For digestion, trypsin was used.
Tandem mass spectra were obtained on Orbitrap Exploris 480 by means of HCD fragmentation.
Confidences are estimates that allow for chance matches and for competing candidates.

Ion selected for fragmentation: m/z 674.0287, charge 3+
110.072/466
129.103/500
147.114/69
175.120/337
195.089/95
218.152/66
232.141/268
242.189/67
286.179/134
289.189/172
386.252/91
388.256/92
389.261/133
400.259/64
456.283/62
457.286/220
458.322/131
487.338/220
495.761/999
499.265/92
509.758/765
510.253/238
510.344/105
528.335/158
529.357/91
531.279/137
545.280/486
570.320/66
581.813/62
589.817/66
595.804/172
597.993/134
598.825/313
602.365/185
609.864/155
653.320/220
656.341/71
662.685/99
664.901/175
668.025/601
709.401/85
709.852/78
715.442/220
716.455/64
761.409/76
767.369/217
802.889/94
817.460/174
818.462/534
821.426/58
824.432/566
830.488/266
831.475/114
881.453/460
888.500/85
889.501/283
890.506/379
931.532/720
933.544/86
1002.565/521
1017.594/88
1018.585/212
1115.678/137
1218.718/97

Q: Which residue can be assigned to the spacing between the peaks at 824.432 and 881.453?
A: The peaks are 57.021 apart, matching glycine (G) with residue mass 57.021.

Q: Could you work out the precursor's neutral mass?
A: 2019.064 Da = 3 × (m/z − 1.00728).

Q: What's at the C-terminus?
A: Arginine, i.e. R.

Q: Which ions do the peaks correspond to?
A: 175.120 (y1 +R) | 487.338 (y4 +AIK) | 602.365 (y5 +D) | 715.442 (y6 +L) | 830.488 (y7 +D) | 931.532 (y8 +T) | 1002.565 (y9 +A) | 570.320 (y10++ +H) | 598.825 (y11++ +G) | 656.341 (y12++ +D) | 761.409 (y14++ +PL) | 597.993 (y16+++ +RN) | 499.265 (b4) | 709.401 (b6 +PL) | 824.432 (b7 +D) | 881.453 (b8 +G) | 509.758 (b9++ +H) | 545.280 (b10++ +A) | 595.804 (b11++ +T) | 653.320 (b12++ +D) | 709.852 (b13++ +L) | 767.369 (b14++ +D) | 802.889 (b15++ +A) | 589.817 (y11-H2O++) | 668.025 (precursor-H2O+++) | 195.089 (internal-GH) | 242.189 (internal-IK) | 110.072 (imm H)

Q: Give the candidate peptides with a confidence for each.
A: IDRNPLDGHATDLDAIKR
Reliability: 0.99